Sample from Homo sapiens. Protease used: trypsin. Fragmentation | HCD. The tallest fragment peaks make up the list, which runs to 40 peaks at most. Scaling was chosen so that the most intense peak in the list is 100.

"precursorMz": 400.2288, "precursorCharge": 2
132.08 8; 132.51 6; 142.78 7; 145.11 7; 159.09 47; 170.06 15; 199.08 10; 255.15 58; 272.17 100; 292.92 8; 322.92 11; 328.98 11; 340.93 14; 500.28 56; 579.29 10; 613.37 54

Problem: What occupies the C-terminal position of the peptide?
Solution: The residue is arginine (R).

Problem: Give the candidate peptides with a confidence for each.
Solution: WLVEPR
How sure: strong, 90%

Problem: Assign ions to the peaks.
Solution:
m/z 272.17: y2
m/z 500.28: y4
m/z 613.37: y5
m/z 255.15: y2-NH3
m/z 159.09: imm(W)

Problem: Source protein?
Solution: LLGL scribble cell polarity complex component 2 (LLGL2, Q6P1M3), residues 927 to 932.